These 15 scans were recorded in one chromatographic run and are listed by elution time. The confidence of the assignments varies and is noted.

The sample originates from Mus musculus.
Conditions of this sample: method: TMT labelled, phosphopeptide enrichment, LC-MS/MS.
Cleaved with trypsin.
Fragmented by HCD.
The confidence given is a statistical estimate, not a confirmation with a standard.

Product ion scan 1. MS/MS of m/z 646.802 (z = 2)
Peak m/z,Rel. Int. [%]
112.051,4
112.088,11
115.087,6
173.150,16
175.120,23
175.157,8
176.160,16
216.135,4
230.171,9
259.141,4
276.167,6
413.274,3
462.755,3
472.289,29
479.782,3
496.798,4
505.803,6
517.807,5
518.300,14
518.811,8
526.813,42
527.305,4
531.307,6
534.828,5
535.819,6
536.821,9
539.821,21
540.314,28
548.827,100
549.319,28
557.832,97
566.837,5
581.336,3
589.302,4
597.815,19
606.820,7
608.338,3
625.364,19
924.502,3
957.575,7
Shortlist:
1) [+229.1629]-S[+79.9663]RTS[+79.9663]PVTR, low
2) [+229.1629]-SRT[+79.9663]S[+79.9663]PVTR, very low
3) [+229.1629]-S[+79.9663]RT[+79.9663]SPVTR, very low
Precursor neutral mass: 1291.589 Da
Peaks accounted for, taking the likeliest candidate: y4 (472.289), y1 (175.120), p-98^2 (597.815), immonium R-17 (112.088), intact tag (230.171), y2 (276.167), y2-17 (259.141)

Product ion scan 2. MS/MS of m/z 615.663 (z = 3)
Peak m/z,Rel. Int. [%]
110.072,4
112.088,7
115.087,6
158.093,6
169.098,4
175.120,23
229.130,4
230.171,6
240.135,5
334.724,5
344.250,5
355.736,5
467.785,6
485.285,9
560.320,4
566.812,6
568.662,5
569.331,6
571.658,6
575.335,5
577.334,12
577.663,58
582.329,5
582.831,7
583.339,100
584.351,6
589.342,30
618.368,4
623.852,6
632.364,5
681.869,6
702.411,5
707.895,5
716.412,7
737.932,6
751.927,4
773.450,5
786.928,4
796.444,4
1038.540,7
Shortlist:
1) [+229.1629]-RAPRPGST[+79.9663]EVPAAAR, low
2) [+229.1629]-RAPRPGS[+79.9663]TEVPAAAR, low
Precursor neutral mass: 1843.967 Da
Peaks accounted for, taking the likeliest candidate: y1 (175.120), y5 (485.285), immonium R-17 (112.088), b9-98^2 M+1 (582.831), intact tag (230.171), y6 (584.351), y1-17 (158.093), b4^2 (355.736), b9-98^2 (582.329), b14-98^2 (786.928), y2-17 (229.130), y8-98 (796.444)

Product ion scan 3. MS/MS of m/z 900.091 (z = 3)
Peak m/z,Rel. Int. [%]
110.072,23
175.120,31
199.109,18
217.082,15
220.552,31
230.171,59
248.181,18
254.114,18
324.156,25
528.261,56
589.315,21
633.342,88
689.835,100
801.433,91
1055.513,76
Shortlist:
1) [+229.1629]-SSGTAPAPAS[+79.9663]PSPPEPGPGGEAESVR, low
2) [+229.1629]-SSGTAPAPASPS[+79.9663]PPEPGPGGEAESVR, very low
Precursor neutral mass: 2697.251 Da
Peaks accounted for, taking the likeliest candidate: y14^2 (689.835), b7 (801.433), b5 (633.342), y11 (1055.513), intact tag (230.171), y11^2 (528.261), y1 (175.120), int. PPE (324.156), int. ES (217.082)

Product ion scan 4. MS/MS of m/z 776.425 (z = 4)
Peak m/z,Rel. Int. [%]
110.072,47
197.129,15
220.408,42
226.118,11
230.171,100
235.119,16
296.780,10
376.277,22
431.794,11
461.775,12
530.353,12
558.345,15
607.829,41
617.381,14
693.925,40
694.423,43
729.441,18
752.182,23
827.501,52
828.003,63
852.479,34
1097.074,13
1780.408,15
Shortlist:
1) [+229.1629]-VQTPQS[+79.9663]PHQHPVAPGAIADK[+229.1629]EK[+229.1629], fairly high
Modifications: a TMT 6/10/11-plex tag on the N-terminus, phosphorylation on S6, a TMT 6/10/11-plex tag on K20 and a TMT 6/10/11-plex tag on K22 | Explained intensity: 81% | Bond coverage: 6 of 21 | Precursor neutral mass: 3101.671 Da | Order not fixed by the main ion series: V1-T3, P4-H10, P11-V12, P14-D19, K20-E21
Peaks accounted for: intact tag (230.171), y12^2 M+1 (828.003), y12^2 (827.501), immonium H (110.072), y9^2 M+1 (694.423), b9-98^2 (607.829), y9^2 (693.925), b6-98 (852.479), y1 (376.277), y10^2 (729.441), int. PH (235.119), b3 (558.345), int. PV (197.129), a3 (530.353), int. PQ (226.118), y3^2 (431.794)

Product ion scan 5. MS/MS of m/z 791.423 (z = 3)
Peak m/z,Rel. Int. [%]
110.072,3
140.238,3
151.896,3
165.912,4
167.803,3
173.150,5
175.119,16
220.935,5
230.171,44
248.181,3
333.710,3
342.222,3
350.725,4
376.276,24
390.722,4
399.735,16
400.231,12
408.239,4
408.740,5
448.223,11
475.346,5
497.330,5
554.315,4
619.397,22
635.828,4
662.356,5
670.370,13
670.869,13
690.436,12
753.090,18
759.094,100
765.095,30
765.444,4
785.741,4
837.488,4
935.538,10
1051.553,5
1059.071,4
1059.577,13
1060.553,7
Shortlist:
1) [+229.1629]-RRASDLAGS[+79.9663]VDTGSAGSVK[+229.1629], fairly high
Modifications: a TMT 6/10/11-plex tag on the N-terminus, phosphorylation on S9 and a TMT 6/10/11-plex tag on K19 | Explained intensity: 35% | Bond coverage: 7 of 18 | Precursor neutral mass: 2371.247 Da | Order not fixed by the main ion series: R1-S4, L6-D11, T12-S14, G16-S17
Peaks accounted for: intact tag (230.171), y1 (376.276), y4 (619.397), b11-98^2 M+1 (670.869), b11-98^2 (670.370), y5 (690.436), y8 (935.538), y2 (475.346), y7-18^2 (408.740), p-17^3 (785.741), b4^2 (350.725), b5^2 (408.239)

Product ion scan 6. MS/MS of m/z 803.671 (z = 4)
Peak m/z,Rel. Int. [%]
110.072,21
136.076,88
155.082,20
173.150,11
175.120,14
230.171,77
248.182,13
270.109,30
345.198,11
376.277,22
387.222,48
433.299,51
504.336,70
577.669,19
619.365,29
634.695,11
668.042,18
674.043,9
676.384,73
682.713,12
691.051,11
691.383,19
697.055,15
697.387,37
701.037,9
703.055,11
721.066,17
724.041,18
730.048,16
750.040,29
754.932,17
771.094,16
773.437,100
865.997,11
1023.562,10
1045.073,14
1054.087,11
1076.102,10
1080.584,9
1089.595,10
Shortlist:
1) [+229.1629]-DEGK[+229.1629]K[+229.1629]TS[+79.9663]LSDSTTSAYPGDAGK[+229.1629], very low
2) [+229.1629]-DEGK[+229.1629]K[+229.1629]TSLS[+79.9663]DSTTSAYPGDAGK[+229.1629], very low
3) [+229.1629]-DEGK[+229.1629]K[+229.1629]T[+79.9663]SLSDSTTSAYPGDAGK[+229.1629], very low
Precursor neutral mass: 3210.655 Da
Peaks accounted for, taking the likeliest candidate: y6 (773.437), immonium Y (136.076), intact tag (230.171), y5 (676.384), y3 (504.336), y2 (433.299), y6^2 (387.222), int. PGD (270.109), y4 (619.365), y1 (376.277), int. PG (155.082), b10-98^2 (865.997), b14-98^2 (1054.087), b1 (345.198), b15-98^2 (1089.595)

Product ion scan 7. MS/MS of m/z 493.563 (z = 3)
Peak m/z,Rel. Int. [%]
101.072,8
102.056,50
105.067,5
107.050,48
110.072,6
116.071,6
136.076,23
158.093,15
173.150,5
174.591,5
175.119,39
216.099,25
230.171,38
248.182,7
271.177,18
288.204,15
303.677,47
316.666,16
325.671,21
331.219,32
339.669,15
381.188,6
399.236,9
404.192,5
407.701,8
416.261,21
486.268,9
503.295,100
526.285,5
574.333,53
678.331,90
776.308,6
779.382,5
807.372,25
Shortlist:
1) [+229.1629]-TYS[+79.9663]DEASQLR, high
Modifications: a TMT 6/10/11-plex tag on the N-terminus and phosphorylation on S3 | Explained intensity: 73% | Bond coverage: 7 of 9 | Precursor neutral mass: 1477.667 Da | Order not fixed by the main ion series: Y2-D4
Peaks accounted for: y4 (503.295), b4-98 (678.331), y5 (574.333), immonium E (102.056), y1 (175.119), intact tag (230.171), b1 (331.219), b5-98 (807.372), int. SQ (216.099), immonium Y (136.076), y3 (416.261), y2-17 (271.177), y1-17 (158.093), y2 (288.204), y3-17 (399.236), y4-17 (486.268), immonium Q (101.072), b4 (776.308)

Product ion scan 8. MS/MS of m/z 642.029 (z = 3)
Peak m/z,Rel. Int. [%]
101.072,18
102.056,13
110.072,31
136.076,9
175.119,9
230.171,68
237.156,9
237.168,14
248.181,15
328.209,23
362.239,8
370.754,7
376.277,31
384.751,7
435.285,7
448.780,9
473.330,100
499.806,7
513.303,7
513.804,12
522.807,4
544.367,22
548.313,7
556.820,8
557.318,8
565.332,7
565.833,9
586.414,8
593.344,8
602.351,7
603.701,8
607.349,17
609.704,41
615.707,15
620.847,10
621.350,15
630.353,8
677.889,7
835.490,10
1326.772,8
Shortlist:
1) [+229.1629]-SRLS[+79.9663]LQESQLPK[+229.1629], fairly high
Modifications: a TMT 6/10/11-plex tag on the N-terminus, phosphorylation on S4 and a TMT 6/10/11-plex tag on K12 | Explained intensity: 55% | Bond coverage: 4 of 11 | Precursor neutral mass: 1923.065 Da | Order not fixed by the main ion series: S1-R2, L3-Q9
Peaks accounted for: y2 (473.330), intact tag (230.171), y1 (376.277), b4-98^2 (328.209), immonium Q (101.072), b9-98^2 M+1 (621.350), y2^2 (237.168), immonium E (102.056), b9-98^2 (620.847), b2^2 (237.156), b6-98^2 (448.780), y3 (586.414), b8-98^2 M+1 (557.318), b8-98^2 (556.820), b5-98^2 (384.751), b7-98^2 (513.303)

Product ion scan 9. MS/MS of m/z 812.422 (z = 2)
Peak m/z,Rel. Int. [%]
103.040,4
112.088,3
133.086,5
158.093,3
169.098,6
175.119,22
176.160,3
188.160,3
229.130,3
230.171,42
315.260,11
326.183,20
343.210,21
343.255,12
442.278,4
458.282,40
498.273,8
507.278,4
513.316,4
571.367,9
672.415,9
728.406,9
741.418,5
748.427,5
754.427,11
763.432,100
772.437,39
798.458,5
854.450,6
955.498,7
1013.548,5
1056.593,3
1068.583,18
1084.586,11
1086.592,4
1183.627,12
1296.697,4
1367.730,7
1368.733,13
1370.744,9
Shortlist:
1) [+229.1629]-LDLTGS[+79.9663]GGTAVPAR, fairly high
Modifications: a TMT 6/10/11-plex tag on the N-terminus and phosphorylation on S6 | Explained intensity: 72% | Bond coverage: 9 of 13 | Precursor neutral mass: 1622.829 Da | Order not fixed by the main ion series: G5-S6, G7-T9, P12-A13
Peaks accounted for: p-98^2 (763.432), intact tag (230.171), b2 (458.282), y1 (175.119), y3 (343.210), y3-17 (326.183), y12-98 (1068.583), b1 (343.255), b10-98 (1084.586), a1 (315.260), b3 (571.367), b4 (672.415), y8 (728.406), y11-98 (955.498), int. PA (169.098), y10-98 (854.450), b6-98 (798.458), b9-98 (1013.548), y4 (442.278), y5 (513.316), y1-17 (158.093), y2-17 (229.130), immonium R-17 (112.088)

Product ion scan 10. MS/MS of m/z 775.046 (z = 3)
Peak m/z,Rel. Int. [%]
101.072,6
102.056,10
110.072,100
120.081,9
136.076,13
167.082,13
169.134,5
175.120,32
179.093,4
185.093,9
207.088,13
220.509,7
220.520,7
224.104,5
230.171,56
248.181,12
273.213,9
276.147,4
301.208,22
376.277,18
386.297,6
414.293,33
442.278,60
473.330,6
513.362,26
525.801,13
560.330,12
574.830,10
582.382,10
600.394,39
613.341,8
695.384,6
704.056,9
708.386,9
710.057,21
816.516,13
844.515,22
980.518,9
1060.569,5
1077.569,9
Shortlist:
1) [+229.1629]-AIVSPFHS[+79.9663]PPSTPSS[+79.9663]PGIR, medium
2) [+229.1629]-AIVSPFHS[+79.9663]PPST[+79.9663]PSSPGIR, very low
3) [+229.1629]-AIVSPFHS[+79.9663]PPSTPS[+79.9663]SPGIR, very low
Precursor neutral mass: 2322.116 Da
Peaks accounted for, taking the likeliest candidate: immonium H (110.072), y4 (442.278), intact tag (230.171), b4 (600.394), b2 (414.293), y1 (175.120), b3 (513.362), b6 (844.515), b1 (301.208), int. SP-18 (167.082), b8-98^2 (525.801), a6 (816.516), b4-18 (582.382), a1 (273.213), y11-98 (1077.569), int. SP (185.093), immonium F (120.081), y10-98 (980.518), a2 (386.297), y7-98 (695.384)

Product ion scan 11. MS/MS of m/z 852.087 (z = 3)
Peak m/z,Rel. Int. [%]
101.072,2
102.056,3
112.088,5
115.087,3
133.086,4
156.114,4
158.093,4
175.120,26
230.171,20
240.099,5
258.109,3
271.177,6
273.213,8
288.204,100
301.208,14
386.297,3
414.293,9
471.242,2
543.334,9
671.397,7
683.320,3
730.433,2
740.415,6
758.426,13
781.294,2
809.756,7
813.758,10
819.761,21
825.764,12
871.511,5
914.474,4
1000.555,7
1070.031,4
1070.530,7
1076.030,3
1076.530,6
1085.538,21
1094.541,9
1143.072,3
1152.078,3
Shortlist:
1) [+229.1629]-AIEQSIEQEEGLNRSS[+79.9663]ADLR, low
2) [+229.1629]-AIEQSIEQEEGLNRS[+79.9663]SADLR, low
Precursor neutral mass: 2553.239 Da
Peaks accounted for, taking the likeliest candidate: y2 (288.204), y1 (175.120), intact tag (230.171), b1 (301.208), b5 (758.426), b2 (414.293), b3 (543.334), a1 (273.213), b4 (671.397), b7 (1000.555), b5-18 (740.415), y2-17 (271.177), b6 (871.511), int. EQ-18 (240.099), immonium R-17 (112.088), y1-17 (158.093), immonium E (102.056), int. EQ (258.109), a2 (386.297), immonium Q (101.072), a5 (730.433)

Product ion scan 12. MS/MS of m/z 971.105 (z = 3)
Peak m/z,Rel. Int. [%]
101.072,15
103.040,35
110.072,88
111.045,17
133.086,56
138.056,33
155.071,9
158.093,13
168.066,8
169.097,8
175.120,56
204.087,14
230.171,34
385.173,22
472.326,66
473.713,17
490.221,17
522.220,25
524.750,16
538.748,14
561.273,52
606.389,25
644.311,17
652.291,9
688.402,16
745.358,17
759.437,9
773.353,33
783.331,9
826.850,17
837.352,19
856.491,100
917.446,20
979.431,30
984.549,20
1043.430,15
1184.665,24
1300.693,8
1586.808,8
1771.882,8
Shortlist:
1) [+229.1629]-ESDM[+15.9949]EHS[+79.9663]PSGTEDSLQPATDLLAR, fairly high
Modifications: a TMT 6/10/11-plex tag on the N-terminus, oxidation on M4 and phosphorylation on S7 | Explained intensity: 63% | Bond coverage: 10 of 23 | Precursor neutral mass: 2910.293 Da | Order not fixed by the main ion series: E1-D3, M4-E5, H6-S9, G10-D13, S14-L15, T19-D20, L21-A23
Peaks accounted for: y8 (856.491), immonium H (110.072), y4 (472.326), y1 (175.120), b3 (561.273), intact tag (230.171), b5-64 (773.353), b7-98^2 (522.220), y11 (1184.665), int. PATD (385.173), y9 (984.549), b5 (837.352), b4-64 (644.311), y6 (688.402), b7-98 (1043.430), immonium Q (101.072), y1-17 (158.093), y7 (759.437), y15 (1586.808), int. PA (169.097)

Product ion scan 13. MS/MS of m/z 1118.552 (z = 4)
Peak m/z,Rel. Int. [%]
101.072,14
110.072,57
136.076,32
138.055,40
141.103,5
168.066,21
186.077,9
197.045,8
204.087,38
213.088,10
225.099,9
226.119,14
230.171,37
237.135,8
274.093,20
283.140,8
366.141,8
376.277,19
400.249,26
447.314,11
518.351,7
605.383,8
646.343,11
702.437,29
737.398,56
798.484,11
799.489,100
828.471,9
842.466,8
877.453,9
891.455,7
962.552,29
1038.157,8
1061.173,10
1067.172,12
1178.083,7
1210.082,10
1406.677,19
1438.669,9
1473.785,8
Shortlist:
1) [+229.1629]-TSSNASTISGRLS[+79.9663]PIM[+15.9949]TEQDDLGDGDVHSLVYPPSAAK[+229.1629], low
2) [+229.1629]-TS[+79.9663]SNASTISGRLSPIM[+15.9949]TEQDDLGDGDVHSLVYPPSAAK[+229.1629], very low
3) [+229.1629]-TSSNAS[+79.9663]TISGRLSPIM[+15.9949]TEQDDLGDGDVHSLVYPPSAAK[+229.1629], very low
4) [+229.1629]-TSS[+79.9663]NASTISGRLSPIM[+15.9949]TEQDDLGDGDVHSLVYPPSAAK[+229.1629], very low
Precursor neutral mass: 4470.179 Da
Peaks accounted for, taking the likeliest candidate: y6 (799.489), immonium H (110.072), b13-98^2 (737.398), intact tag (230.171), immonium Y (136.076), y7 (962.552), y5 (702.437), y6^2 (400.249), y1 (376.277), immonium Q (101.072), b11^2 (646.343), y2 (447.314), b21-98^2 (1210.082), b26-98^2 (1438.669), int. HS (225.099), b13-98 (1473.785), int. VH (237.135), y4 (605.383), b15-98^2 (842.466), y3 (518.351), b15^2 (891.455)

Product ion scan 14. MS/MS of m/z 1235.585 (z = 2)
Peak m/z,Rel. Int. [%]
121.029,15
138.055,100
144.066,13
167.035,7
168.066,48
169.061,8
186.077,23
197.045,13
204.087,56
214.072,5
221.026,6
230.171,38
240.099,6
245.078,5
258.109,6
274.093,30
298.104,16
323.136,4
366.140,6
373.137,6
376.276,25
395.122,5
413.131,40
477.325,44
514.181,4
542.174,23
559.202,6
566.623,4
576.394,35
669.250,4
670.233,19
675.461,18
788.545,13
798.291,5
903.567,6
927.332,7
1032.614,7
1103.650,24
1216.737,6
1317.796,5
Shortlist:
1) [+42.0106]-S[+79.9663]GEDEQQEQTIAEDLVVTK[+229.1629], high
Modifications: acetylation on the N-terminus, phosphorylation on S1 and a TMT 6/10/11-plex tag on K19 | Explained intensity: 51% | Bond coverage: 10 of 18 | Precursor neutral mass: 2469.155 Da | Order not fixed by the main ion series: S1-Q9
Peaks accounted for: y2 (477.325), b4-98 (413.131), intact tag (230.171), y3 (576.394), y1 (376.276), y8 (1103.650), b5-98 (542.174), b6-98 (670.233), y4 (675.461), b3-98 (298.104), y5 (788.545), b2-98 (169.061), b8-98 (927.332), y7 (1032.614), int. EQ-18 (240.099), int. EQ (258.109), y6 (903.567), y9 (1216.737), int. DEQ (373.137), y10 (1317.796), int. ED (245.078), b7-98 (798.291)

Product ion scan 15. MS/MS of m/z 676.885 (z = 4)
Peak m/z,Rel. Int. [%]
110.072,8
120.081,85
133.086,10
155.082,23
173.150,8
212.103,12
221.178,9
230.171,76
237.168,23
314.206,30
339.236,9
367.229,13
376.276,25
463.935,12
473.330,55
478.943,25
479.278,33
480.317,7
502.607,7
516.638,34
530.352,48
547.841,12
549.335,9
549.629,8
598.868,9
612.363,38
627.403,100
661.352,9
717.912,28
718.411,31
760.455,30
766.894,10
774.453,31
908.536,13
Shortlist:
1) [+229.1629]-HLS[+79.9663]TSK[+229.1629]EPNLVVSFPGPK[+229.1629], low
2) [+229.1629]-HLSTS[+79.9663]K[+229.1629]EPNLVVSFPGPK[+229.1629], very low
3) [+229.1629]-HLST[+79.9663]SK[+229.1629]EPNLVVSFPGPK[+229.1629], very low
Precursor neutral mass: 2703.511 Da
Peaks accounted for, taking the likeliest candidate: y4 (627.403), immonium F (120.081), intact tag (230.171), y2 (473.330), y3 (530.352), b7-98^2 (612.363), b9-98^2 M+1 (718.411), b10-98^2 (774.453), y4^2 (314.206), b9-98^2 (717.912), y1 (376.276), y2^2 (237.168), int. PG (155.082), b1 (367.229), b6-98^2 (547.841), int. PN (212.103), b9^2 (766.894), b7^2 (661.352), b3-98 (549.335), a1 (339.236), immonium H (110.072), b2 (480.317)